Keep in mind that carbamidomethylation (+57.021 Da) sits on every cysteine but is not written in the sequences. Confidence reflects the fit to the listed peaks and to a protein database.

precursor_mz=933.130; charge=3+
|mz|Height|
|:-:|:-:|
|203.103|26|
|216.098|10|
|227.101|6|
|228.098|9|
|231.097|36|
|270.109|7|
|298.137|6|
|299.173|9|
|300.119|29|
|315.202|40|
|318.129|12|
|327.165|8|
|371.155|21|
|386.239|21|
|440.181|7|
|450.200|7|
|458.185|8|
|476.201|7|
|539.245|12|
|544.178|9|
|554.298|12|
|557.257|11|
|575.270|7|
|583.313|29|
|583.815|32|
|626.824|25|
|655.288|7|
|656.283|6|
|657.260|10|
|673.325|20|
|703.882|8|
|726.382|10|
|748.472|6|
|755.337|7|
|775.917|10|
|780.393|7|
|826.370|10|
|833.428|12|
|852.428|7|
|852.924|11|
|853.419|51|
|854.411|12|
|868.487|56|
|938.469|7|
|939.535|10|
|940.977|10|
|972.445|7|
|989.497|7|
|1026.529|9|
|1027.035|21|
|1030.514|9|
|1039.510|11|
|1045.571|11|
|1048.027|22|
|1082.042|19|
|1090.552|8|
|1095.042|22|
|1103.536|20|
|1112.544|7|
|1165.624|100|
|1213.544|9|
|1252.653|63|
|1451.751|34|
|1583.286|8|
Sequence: TESASVQGRNTDVAQSPEAPKQEAPAK as its M+1 isotope, probability 0.70; else TESASVQGR[Deamidated]NTDVAQSPEAPKQEAPAK, probability 0.10; else TESASVQGRN[Deamidated]TDVAQSPEAPKQEAPAK, probability 0.10
Protein match: Ribosome-binding protein 1 (RRBP1, Q9P2E9)
Residues: 600-626
Species: Homo sapiens
Neutral mass: 2796.368 Da (M+1 peak)
Peak labels (best match):
| m/z | ion |
|---|---|
| 203.103 | a2 |
| 216.098 | int. NT |
| 227.101 | int. PE |
| 231.097 | b2 |
| 299.173 | int. VAQ |
| 300.119 | b3-H2O |
| 315.202 | y3 |
| 318.129 | b3 |
| 371.155 | b4-H2O |
| 386.239 | y4 |
| 458.185 | b5-H2O |
| 476.201 | b5 |
| 554.298 | int. PKQEA |
| 557.257 | b6-H2O |
| 575.270 | b6 |
| 583.313 | y11(2+) |
| 583.815 | y11(2+) iso1 |
| 626.824 | y12(2+) |
| 673.325 | b13(2+) |
| 726.382 | y14(2+) |
| 775.917 | y15(2+) |
| 833.428 | y16(2+) |
| 868.487 | y8 |
| 939.535 | y9 |
| 940.977 | y18(2+) |
| 1165.624 | y11 |
| 1252.653 | y12 |
| 1451.751 | y14 |

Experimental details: Taxon: Homo sapiens. Conditions of this sample: material: colon mucosa biopsy (sigmoid); clinical group: healthy control; method: nanoLC C18, Q Exactive Plus, positive DDA, label-free. Digestion was done with trypsin. Precursors were fragmented using HCD.